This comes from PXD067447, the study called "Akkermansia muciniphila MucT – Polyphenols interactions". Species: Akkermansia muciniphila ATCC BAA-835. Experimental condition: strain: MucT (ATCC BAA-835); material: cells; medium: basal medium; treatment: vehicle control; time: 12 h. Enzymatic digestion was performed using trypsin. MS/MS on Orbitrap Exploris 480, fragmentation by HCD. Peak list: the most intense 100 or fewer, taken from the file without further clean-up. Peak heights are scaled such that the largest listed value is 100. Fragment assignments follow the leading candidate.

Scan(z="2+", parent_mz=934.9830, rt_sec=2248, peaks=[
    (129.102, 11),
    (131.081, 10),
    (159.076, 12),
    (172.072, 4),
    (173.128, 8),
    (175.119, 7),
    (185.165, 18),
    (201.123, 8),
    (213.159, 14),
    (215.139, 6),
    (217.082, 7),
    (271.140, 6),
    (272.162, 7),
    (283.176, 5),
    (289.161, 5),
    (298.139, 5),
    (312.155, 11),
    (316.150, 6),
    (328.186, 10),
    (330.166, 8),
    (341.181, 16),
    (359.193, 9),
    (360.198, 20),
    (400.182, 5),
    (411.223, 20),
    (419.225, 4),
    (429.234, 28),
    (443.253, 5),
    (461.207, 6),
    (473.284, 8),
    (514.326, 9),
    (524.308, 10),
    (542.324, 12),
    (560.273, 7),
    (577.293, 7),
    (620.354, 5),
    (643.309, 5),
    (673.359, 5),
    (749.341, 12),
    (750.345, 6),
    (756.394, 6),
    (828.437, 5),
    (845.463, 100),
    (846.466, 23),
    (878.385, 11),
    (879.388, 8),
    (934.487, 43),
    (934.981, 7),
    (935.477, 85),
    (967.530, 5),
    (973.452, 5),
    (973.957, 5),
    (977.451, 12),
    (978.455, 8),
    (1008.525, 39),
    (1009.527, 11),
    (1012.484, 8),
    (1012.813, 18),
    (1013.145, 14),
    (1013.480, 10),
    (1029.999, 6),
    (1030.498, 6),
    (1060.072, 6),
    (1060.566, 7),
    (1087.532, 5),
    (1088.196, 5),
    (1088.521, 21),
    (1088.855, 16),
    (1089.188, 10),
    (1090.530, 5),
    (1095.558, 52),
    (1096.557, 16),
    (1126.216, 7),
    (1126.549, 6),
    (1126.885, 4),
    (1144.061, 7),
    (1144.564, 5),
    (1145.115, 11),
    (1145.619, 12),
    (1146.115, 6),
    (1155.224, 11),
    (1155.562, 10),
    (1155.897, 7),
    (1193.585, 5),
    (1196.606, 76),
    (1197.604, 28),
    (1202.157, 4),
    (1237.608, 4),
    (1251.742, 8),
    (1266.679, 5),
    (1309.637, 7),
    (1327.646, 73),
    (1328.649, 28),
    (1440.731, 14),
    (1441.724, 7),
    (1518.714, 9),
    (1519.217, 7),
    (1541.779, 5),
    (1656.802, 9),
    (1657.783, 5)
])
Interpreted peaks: 845.46 = y7; 1196.61 = y10; 1327.65 = y11; 1095.56 = y9; 1008.53 = y8; 429.23 = b4; 1197.60 = y10 M+1; 1328.65 = y11 M+1; 846.47 = y7 M+1; 411.22 = b4-H2O; 360.20 = y3; 185.17 = a2; 1096.56 = y9 M+1; 1440.73 = y12; 213.16 = b2; 542.32 = b5; 1009.53 = y8 M+1; 312.16 = DTL-H2O internal; 524.31 = b5-H2O; 328.19 = b3; 1656.80 = y14; 514.33 = a5; 330.17 = DTL internal; 473.28 = y4; 934.98 = parent^2; 175.12 = y1; 217.08 = DT internal; 1441.72 = y12 M+1; 1309.64 = y11-H2O; 756.39 = b7-H2O; 316.15 = VDT internal; 461.21 = DTLM internal; 215.14 = TL internal; 298.14 = VDT-H2O internal; 620.35 = y5; 289.16 = y2; 828.44 = y7-NH3; 1541.78 = y13; 673.36 = b6
Call: IVDTLMTSYPQFIANR (very high, 99%)
Modifications: none
Formula: C84H133N21O25S
Monoisotopic mass: 1867.9502 Da
Error: +0.7 ppm
Share of listed intensity explained: 55%
Bond coverage: 13 of 15
Source protein: ATP phosphoribosyltransferase (hisG, B2UR48)
Location: 176-191
Organism: Akkermansia muciniphila